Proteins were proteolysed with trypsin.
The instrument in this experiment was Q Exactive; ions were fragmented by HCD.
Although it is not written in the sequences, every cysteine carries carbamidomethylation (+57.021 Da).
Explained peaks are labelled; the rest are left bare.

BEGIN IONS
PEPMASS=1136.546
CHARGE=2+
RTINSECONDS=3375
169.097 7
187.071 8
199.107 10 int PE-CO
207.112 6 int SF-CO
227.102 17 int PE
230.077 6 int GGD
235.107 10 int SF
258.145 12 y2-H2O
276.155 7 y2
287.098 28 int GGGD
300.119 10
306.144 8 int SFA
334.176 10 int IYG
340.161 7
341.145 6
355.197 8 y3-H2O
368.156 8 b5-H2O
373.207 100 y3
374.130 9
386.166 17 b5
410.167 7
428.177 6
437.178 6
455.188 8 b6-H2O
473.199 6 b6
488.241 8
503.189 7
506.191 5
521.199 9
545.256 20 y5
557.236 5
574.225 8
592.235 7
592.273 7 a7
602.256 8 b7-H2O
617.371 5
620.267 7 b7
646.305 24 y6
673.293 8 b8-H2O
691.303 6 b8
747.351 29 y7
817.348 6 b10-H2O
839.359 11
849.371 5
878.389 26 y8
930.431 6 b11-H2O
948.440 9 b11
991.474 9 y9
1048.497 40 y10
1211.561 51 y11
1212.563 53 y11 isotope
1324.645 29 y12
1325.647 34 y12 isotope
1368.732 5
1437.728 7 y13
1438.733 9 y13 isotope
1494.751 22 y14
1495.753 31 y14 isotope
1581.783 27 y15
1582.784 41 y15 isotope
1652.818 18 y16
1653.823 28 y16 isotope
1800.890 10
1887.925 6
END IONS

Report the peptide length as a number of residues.
23 residues.

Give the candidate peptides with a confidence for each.
1) VGGGDSFASGLIYGLMTTGDPEK - 99%

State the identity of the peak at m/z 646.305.
Ion: y6. m/z: 646.305. Corresponds to the last 6 residues (TGDPEK), charge 1+.

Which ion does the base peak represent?
The peak at m/z 373.207 is the ion y3, which here means the last 3 residues (PEK), charge 1+.